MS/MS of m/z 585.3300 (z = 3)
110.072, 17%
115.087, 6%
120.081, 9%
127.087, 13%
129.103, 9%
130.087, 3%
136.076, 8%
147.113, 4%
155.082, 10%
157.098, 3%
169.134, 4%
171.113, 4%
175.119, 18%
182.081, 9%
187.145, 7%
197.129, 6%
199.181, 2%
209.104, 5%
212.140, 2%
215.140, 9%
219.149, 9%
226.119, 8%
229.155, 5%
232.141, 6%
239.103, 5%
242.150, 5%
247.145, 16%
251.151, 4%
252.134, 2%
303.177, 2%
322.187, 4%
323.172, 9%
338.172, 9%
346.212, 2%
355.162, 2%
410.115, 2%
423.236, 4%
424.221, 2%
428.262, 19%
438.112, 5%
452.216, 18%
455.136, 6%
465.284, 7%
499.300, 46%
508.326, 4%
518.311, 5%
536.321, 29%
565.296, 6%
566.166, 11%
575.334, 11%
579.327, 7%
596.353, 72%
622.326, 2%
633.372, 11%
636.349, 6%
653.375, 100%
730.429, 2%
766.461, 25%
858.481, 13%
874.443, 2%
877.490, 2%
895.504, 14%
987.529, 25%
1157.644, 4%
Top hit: LTIHAPPQELGPPVQR at M+1
Certainty: 0.90
Modified residues: none
Theoretical neutral mass: 1751.9683 Da
Source protein: Nucleoprotein TPR (TPR, P12270)
Position in protein: 2085-2100
Observed mass: 1752.968 Da (M+1 peak)
Fragment matches: 110.072 [immonium H], 127.087 [int(GP-CO)], 155.082 [int(GP)], 171.113 [int(LG)], 175.119 [y1], 187.145 [a2], 197.129 [b2-H2O], 209.104 [int(HA)], 215.140 [b2], 226.119 [int(PQ)], 251.151 [int(IH)], 252.134 [int(GPP)], 303.177 [y2], 322.187 [int(IHA)], 323.172 [int(PPQ)], 355.162 [int(PQE)], 423.236 [int(TIHA)], 452.216 [int(PPQE)], 465.284 [b4], 499.300 [y4], 508.326 [a5], 518.311 [b5-H2O], 536.321 [b5], 565.296 [int(PPQEL)], 579.327 [b11 2+], 596.353 [y5], 622.326 [int(PPQELG)], 633.372 [b6], 636.349 [y6-NH3], 653.375 [y6], 730.429 [b7], 766.461 [y7], 858.481 [b8], 877.490 [y8-H2O], 895.504 [y8], 987.529 [b9], 1157.644 [b11]

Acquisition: The sample was prepared from Homo sapiens. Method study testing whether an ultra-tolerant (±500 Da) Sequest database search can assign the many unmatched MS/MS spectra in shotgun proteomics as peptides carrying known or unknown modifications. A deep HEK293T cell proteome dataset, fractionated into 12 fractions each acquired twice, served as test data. The sample: strain: HEK293T; material: cells; method: Q Exactive, data-dependent MS/MS. The protease used was trypsin. How were the ions fragmented? By HCD.